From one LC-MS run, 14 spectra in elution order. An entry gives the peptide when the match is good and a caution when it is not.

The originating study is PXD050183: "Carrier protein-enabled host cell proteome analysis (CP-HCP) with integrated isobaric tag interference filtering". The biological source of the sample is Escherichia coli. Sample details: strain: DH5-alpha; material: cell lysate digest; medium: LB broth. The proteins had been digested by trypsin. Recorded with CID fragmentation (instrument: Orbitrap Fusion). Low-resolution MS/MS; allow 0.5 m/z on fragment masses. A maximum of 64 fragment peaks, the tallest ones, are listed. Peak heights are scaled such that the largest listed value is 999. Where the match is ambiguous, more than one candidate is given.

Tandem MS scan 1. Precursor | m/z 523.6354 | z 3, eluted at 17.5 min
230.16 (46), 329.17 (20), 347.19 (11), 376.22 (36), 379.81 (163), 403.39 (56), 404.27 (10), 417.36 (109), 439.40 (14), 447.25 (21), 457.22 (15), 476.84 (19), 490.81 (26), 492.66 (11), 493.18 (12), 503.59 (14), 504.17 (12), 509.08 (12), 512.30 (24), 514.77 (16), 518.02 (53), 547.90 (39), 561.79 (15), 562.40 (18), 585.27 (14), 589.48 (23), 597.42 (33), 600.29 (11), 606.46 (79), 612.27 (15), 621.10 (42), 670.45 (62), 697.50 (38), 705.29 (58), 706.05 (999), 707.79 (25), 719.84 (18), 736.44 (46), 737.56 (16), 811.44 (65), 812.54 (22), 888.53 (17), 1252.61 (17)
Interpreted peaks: [(376.22, "y1"), (447.25, "y2"), (589.48, "y4"), (736.44, "y5"), (621.10, "y9++"), (329.17, "b1"), (457.22, "b2"), (585.27, "b3"), (417.36, "b5++"), (490.81, "b6++"), (597.42, "b9++"), (547.90, "y8-H2O++"), (737.56, "y5 13C")]
Suggested sequence: [TMT6plex]-VQQPEFAAAK[TMT6plex] with a sodium ion in place of a proton (+21.982 Da) (unlocalised) 40%

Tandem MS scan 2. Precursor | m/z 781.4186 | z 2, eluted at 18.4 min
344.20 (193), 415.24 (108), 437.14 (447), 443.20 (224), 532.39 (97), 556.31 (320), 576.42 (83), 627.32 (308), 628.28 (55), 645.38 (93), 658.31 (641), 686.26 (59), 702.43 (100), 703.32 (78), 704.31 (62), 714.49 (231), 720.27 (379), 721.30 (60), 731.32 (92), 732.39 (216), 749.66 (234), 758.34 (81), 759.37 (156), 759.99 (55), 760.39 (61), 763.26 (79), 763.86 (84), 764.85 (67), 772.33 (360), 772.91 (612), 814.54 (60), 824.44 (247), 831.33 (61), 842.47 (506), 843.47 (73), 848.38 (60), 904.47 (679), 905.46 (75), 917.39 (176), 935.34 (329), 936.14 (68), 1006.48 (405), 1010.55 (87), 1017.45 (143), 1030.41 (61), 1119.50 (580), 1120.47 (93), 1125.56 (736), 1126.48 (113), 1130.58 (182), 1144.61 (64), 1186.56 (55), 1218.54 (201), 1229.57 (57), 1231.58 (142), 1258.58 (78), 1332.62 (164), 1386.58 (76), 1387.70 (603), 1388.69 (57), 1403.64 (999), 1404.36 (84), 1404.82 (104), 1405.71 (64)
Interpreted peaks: [(437.14, "y3"), (720.27, "y6"), (848.38, "y7"), (935.34, "y8"), (1006.48, "y9"), (1119.50, "y10"), (1218.54, "y11"), (344.20, "b1"), (443.20, "b2"), (556.31, "b3"), (627.32, "b4"), (714.49, "b5"), (842.47, "b6"), (1010.55, "b8"), (1125.56, "b9"), (1387.70, "b11"), (831.33, "y7-NH3"), (917.39, "y8-H2O"), (824.44, "b6-H2O"), (415.24, "a2"), (686.26, "a5"), (814.54, "a6"), (772.33, "p-H2O++"), (628.28, "b4 13C"), (721.30, "y6 13C"), (843.47, "b6 13C"), (1120.47, "y10 13C"), (1126.48, "b9 13C"), (1388.69, "b11 13C")]
Suggested sequence: [TMT6plex]-NVLASQPADFDR 99%

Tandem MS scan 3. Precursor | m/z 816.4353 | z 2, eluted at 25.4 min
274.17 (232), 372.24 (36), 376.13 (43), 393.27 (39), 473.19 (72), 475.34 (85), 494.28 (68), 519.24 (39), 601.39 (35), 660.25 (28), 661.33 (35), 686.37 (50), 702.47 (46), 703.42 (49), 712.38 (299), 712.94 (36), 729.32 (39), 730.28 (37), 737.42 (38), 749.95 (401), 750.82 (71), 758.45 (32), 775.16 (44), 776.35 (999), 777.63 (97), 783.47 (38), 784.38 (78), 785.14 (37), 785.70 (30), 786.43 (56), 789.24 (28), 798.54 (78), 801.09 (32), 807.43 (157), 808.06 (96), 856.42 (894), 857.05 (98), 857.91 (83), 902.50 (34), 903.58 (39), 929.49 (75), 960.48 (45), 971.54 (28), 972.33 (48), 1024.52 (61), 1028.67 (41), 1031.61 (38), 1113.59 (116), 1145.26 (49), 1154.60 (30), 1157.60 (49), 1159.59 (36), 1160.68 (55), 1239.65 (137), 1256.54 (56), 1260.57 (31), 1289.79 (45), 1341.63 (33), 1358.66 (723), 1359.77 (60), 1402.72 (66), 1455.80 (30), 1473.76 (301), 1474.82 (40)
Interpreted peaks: [(274.17, "y2"), (856.42, "y8"), (971.54, "y9"), (1239.65, "y12"), (393.27, "b1"), (661.33, "b4"), (776.35, "b5"), (1358.66, "b11"), (372.24, "y3-NH3"), (758.45, "b5-H2O"), (1154.60, "b9-H2O"), (1341.63, "b11-NH3"), (519.24, "a3"), (1031.61, "a8"), (807.43, "p-H2O++"), (1359.77, "b11 13C")]
Suggested sequence: [TMT6plex]-YGPNDPVSLADVR 75%

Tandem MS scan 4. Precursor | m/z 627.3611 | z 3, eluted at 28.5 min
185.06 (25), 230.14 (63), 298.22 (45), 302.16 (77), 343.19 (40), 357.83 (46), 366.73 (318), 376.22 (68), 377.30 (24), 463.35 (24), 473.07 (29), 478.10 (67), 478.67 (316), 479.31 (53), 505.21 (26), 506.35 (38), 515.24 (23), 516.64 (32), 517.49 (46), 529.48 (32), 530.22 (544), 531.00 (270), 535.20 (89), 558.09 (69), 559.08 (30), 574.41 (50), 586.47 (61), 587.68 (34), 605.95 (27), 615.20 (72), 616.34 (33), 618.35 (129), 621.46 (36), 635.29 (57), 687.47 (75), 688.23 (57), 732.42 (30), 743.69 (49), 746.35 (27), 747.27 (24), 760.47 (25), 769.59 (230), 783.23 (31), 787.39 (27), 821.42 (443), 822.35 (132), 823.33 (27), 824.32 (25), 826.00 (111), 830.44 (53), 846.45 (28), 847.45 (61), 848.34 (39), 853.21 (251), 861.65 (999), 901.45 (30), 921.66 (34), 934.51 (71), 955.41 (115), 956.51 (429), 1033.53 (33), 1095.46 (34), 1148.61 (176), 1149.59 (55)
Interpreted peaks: [(732.42, "y4"), (366.73, "y4++"), (847.45, "y5"), (530.22, "y7++"), (769.59, "y11++"), (343.19, "b1"), (506.35, "b2"), (635.29, "b3"), (821.42, "b5"), (934.51, "b6"), (1033.53, "b7"), (1148.61, "b8"), (853.21, "b11++"), (830.44, "y5-NH3"), (618.35, "b3-NH3"), (822.35, "b5 13C"), (848.34, "y5 13C"), (1149.59, "b8 13C")]
Suggested sequence: [TMT6plex]-LYEADLVDEAK[TMT6plex]R 99%

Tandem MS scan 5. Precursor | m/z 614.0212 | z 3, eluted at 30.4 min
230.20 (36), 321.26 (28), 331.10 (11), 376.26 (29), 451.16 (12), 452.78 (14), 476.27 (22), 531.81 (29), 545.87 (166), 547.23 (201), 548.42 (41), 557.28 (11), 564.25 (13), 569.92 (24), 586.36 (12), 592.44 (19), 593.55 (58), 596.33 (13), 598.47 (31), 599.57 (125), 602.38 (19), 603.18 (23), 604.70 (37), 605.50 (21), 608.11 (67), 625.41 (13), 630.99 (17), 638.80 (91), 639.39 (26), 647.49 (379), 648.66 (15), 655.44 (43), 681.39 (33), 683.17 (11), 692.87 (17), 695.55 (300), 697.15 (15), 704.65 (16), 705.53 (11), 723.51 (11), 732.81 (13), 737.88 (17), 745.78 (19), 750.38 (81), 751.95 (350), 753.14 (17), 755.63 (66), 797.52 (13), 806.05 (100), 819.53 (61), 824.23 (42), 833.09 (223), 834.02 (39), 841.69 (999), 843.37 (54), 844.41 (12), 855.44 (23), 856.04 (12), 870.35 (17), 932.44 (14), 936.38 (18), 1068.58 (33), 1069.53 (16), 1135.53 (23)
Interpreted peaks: [(750.38, "y5"), (647.49, "y8++"), (755.63, "y10++"), (547.23, "b3"), (545.87, "b6++"), (695.55, "b8++"), (751.95, "b9++"), (608.11, "p-H2O+++"), (548.42, "b3 13C")]
Suggested sequence: [TMT6plex]-TTDK[TMT6plex]GEWLLYR 99%

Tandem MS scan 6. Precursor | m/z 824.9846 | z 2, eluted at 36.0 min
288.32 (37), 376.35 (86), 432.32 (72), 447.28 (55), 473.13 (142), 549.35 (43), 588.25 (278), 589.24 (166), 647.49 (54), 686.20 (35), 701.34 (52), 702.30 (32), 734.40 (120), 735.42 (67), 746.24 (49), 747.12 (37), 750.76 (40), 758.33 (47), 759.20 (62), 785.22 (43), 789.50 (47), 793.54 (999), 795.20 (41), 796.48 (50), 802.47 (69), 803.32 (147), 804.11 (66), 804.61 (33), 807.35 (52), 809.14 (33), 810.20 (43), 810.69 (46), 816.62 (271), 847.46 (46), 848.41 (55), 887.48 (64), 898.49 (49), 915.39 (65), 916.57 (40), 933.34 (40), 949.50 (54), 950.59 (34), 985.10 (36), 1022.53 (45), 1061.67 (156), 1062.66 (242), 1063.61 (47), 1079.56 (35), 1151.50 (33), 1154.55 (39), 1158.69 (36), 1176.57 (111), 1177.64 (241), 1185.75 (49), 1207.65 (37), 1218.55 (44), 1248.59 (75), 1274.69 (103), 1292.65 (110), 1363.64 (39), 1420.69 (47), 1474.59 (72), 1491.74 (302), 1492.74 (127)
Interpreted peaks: [(376.35, "y1"), (447.28, "y2"), (647.49, "y4"), (734.40, "y5"), (847.46, "y6"), (1061.67, "y8"), (1176.57, "y9"), (473.13, "b2"), (588.25, "b3"), (701.34, "b4"), (802.47, "b5"), (915.39, "b6"), (1158.69, "y9-H2O"), (1274.69, "y10-NH3"), (785.22, "b5-NH3"), (898.49, "b6-NH3"), (887.48, "a6"), (735.42, "y5 13C"), (916.57, "b6 13C")]
Suggested sequence: [TMT6plex]-QDDLTISSLAK[TMT6plex] 99%

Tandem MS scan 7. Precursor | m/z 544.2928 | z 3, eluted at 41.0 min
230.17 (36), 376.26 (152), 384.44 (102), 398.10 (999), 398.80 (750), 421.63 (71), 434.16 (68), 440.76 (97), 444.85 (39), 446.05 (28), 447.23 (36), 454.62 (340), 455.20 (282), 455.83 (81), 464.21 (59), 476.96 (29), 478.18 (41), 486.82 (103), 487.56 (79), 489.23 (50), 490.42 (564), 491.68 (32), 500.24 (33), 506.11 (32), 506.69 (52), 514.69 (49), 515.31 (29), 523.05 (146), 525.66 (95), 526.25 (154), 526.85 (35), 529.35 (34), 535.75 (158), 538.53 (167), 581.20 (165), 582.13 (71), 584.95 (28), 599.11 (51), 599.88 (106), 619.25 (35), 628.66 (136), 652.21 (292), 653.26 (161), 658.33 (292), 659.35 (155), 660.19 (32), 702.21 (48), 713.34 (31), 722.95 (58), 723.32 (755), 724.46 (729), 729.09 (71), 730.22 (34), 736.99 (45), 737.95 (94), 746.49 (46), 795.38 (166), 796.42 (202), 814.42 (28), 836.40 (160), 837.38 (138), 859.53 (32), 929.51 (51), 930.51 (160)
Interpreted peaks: [(434.16, "y3"), (581.20, "y4"), (652.21, "y5"), (723.32, "y6"), (836.40, "y7"), (529.35, "b3"), (658.33, "b4"), (795.38, "b5"), (454.62, "b6++"), (490.42, "b7++"), (526.25, "b8++"), (398.10, "b5++ or b2-H2O"), (538.53, "p-H2O+++"), (582.13, "y4 13C"), (653.26, "y5 13C"), (659.35, "b4 13C")]
Suggested sequence: [TMT6plex]-EGLEHIAAFMQR 99%

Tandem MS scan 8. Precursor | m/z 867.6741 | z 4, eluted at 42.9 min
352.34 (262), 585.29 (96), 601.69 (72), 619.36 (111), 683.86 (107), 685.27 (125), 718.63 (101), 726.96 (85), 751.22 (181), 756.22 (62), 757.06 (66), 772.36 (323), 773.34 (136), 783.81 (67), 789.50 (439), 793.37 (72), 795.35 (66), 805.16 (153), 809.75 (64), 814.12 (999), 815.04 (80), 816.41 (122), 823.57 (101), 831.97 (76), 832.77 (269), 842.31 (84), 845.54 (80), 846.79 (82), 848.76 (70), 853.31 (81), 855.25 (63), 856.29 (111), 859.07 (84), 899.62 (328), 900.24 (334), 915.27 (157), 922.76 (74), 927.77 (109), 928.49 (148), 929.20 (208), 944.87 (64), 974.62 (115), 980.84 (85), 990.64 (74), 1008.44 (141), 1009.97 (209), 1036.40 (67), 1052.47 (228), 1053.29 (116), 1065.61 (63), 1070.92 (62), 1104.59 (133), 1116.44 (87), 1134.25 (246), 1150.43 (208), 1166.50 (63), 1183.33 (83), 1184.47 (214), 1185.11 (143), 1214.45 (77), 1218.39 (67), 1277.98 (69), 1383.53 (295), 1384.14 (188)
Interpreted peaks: [(772.36, "y7"), (974.62, "y9"), (1218.39, "y11"), (1008.44, "y18++"), (1052.47, "y19++"), (756.22, "y20+++"), (352.34, "b4++"), (816.41, "b5"), (915.27, "b6"), (601.69, "b8++"), (726.96, "b10++"), (805.16, "b12++"), (1183.33, "b18++"), (899.62, "b21+++"), (928.49, "b22+++"), (1116.44, "b17-H2O++"), (685.27, "y6 or b4-H2O"), (789.50, "b18+++ or y21+++"), (1184.47, "b8-H2O or y21++"), (773.34, "y7 13C")]
Suggested sequence: [TMT6plex]-SRDDIVWTYSGVRPLC[Carbamidomethyl]DDESDSPQAITR 90%

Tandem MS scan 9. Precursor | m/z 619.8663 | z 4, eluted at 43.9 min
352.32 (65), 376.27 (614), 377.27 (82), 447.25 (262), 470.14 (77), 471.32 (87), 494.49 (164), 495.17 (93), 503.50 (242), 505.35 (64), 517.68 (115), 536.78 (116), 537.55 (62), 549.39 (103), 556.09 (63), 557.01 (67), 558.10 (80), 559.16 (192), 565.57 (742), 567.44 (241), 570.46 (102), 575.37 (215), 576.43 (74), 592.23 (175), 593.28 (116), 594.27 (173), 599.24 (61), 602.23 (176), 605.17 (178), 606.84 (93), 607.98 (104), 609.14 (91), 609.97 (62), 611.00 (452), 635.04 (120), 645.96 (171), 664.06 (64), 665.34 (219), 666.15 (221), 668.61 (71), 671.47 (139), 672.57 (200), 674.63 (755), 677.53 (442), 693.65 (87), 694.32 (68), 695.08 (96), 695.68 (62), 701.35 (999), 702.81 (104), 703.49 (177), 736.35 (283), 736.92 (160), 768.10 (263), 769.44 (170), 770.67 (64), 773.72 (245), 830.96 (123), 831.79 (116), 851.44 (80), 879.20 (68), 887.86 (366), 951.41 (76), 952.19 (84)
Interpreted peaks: [(376.27, "y1"), (447.25, "y2"), (575.37, "y3"), (703.49, "y4"), (352.32, "y4++"), (565.57, "y9++"), (672.57, "y11++"), (736.35, "y13++"), (503.50, "b7++"), (567.44, "b9++"), (674.63, "b11++"), (702.81, "b12++"), (830.96, "b15++"), (887.86, "b16++"), (377.27, "y1 13C"), (576.43, "y3 13C")]
Suggested sequence: K[TMT6plex]GYINSLGALTGGQALQQAK[TMT6plex] 90% or [TMT6plex]-KGYINSLGALTGGQALQQAK[TMT6plex] 5%
Positional isomers that this scan does not fully resolve.

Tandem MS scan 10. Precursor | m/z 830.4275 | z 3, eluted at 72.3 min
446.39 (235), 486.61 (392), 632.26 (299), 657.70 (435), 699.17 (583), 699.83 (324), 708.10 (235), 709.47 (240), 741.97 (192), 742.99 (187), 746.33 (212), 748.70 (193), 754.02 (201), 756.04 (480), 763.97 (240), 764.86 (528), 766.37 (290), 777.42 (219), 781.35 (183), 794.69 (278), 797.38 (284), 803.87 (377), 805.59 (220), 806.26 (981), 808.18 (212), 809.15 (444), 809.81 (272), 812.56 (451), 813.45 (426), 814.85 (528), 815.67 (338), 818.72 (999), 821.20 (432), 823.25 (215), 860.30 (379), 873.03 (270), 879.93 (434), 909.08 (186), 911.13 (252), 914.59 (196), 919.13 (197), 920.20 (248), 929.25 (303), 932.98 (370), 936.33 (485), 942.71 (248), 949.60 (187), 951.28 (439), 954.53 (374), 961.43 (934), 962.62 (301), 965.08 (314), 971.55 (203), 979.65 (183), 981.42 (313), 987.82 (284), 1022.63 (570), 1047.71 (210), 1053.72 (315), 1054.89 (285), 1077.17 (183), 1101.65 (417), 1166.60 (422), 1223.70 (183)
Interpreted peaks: [(446.39, "y4"), (632.26, "y6"), (860.30, "y8"), (961.43, "y9"), (657.70, "b10++"), (764.86, "b12++"), (879.93, "b14++"), (965.08, "b16++"), (1022.63, "b17++"), (1101.65, "b19++"), (962.62, "y9 13C")]
Suggested sequence: [TMT6plex]-FAHSN[Deamidated]GQLNDTLTEVADGTLR 75% or [TMT6plex]-FAHSNGQLN[Deamidated]DTLTEVADGTLR 15% or [TMT6plex]-FAHSNGQ[Deamidated]LNDTLTEVADGTLR 5%
Positional isomers that this scan does not fully resolve.

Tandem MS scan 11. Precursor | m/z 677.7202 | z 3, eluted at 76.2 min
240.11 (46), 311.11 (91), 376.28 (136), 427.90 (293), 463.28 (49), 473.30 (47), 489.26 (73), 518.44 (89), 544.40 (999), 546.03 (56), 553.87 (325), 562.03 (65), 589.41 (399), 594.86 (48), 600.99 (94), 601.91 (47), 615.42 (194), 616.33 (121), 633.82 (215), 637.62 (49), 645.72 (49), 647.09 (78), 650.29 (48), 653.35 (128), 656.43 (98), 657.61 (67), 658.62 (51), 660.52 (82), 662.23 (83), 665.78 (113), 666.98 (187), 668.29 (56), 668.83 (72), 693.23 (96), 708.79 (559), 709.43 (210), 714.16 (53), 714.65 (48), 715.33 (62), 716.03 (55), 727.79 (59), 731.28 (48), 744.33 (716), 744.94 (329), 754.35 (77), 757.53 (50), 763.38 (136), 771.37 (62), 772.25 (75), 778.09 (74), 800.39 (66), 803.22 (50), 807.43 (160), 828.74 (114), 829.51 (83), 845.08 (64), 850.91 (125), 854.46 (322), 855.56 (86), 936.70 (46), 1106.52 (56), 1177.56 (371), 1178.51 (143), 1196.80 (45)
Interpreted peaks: [(376.28, "y1"), (544.40, "y3"), (615.42, "y4"), (757.53, "y6"), (854.46, "y7"), (427.90, "y7++"), (463.28, "y8++"), (1106.52, "b8"), (553.87, "b8++"), (1177.56, "b9"), (589.41, "b9++"), (708.79, "b12++"), (744.33, "b13++"), (828.74, "b15++"), (518.44, "b7++ or y10-H2O++"), (855.56, "y7 13C"), (1178.51, "b9 13C")]
Suggested sequence: [TMT6plex]-MIFEVEGAAPAAAPAK[TMT6plex] 90%

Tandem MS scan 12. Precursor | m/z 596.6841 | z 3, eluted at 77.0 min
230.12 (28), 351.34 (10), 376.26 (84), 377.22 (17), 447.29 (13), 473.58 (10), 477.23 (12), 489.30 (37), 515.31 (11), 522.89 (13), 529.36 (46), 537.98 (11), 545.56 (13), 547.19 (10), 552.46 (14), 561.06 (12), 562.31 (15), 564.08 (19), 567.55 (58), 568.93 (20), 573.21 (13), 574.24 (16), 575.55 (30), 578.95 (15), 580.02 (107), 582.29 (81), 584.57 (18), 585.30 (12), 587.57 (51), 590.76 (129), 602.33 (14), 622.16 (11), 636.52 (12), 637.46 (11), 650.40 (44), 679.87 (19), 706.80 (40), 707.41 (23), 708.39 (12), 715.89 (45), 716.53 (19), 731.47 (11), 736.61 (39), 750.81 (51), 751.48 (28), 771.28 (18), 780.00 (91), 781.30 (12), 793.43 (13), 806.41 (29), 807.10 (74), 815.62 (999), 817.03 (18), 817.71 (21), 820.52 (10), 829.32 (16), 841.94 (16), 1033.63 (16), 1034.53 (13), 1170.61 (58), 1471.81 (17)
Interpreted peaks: [(376.26, "y1"), (489.30, "y2"), (529.36, "b3"), (650.40, "b9++"), (706.80, "b10++"), (590.76, "p-H2O+++"), (377.22, "y1 13C")]
Suggested sequence: [TMT6plex]-SLVNTYQEILK[TMT6plex] and a sodium ion in place of a proton (+21.982 Da), position not fixed by the fragments 40%

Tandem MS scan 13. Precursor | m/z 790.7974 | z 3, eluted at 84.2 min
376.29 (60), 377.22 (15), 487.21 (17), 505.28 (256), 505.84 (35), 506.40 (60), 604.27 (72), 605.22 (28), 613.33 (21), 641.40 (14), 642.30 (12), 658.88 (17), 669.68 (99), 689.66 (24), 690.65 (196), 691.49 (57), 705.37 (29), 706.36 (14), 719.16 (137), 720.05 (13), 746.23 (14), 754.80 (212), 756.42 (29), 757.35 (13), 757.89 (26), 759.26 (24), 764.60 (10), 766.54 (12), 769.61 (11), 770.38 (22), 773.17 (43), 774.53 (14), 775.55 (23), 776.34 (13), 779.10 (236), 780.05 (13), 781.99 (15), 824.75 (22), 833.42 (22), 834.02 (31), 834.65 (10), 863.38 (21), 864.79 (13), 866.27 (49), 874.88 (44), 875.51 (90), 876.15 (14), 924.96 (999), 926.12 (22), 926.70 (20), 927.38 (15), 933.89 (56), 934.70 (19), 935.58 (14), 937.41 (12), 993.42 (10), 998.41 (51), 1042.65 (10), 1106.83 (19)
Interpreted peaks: [(376.29, "y1"), (505.28, "y2"), (604.27, "y3"), (705.37, "y4"), (863.38, "y6"), (669.68, "b11++"), (719.16, "b12++"), (754.80, "b13++"), (833.42, "b15++"), (924.96, "b17-H2O++"), (377.22, "y1 13C"), (605.22, "y3 13C"), (706.36, "y4 13C")]
Suggested sequence: [TMT6plex]-QVIAPNGSEVLVAASTVEK[TMT6plex] 90%

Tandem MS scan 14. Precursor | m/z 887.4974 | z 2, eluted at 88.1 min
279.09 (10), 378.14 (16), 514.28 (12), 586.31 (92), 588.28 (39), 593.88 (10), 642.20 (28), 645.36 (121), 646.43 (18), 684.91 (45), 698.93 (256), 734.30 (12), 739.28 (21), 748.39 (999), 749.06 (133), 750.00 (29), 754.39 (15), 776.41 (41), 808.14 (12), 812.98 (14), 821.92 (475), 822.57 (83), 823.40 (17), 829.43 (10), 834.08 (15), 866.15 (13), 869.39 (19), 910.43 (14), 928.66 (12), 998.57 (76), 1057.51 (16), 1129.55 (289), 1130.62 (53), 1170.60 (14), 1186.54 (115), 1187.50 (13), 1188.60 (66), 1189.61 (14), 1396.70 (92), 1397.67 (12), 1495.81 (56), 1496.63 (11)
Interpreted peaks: [(279.09, "y2"), (588.28, "y5"), (645.36, "y6"), (776.41, "y7"), (1188.60, "y11"), (586.31, "b3"), (998.57, "b7"), (1129.55, "b8"), (1186.54, "b9"), (1396.70, "b11"), (1495.81, "b12"), (1170.60, "y11-H2O"), (646.43, "y6 13C"), (1130.62, "b8 13C"), (1187.50, "b9 13C"), (1189.61, "y11 13C"), (1397.67, "b11 13C"), (1496.63, "b12 13C")]
Suggested sequence: [TMT6plex]-WGLPSDLMGPIVFL 90%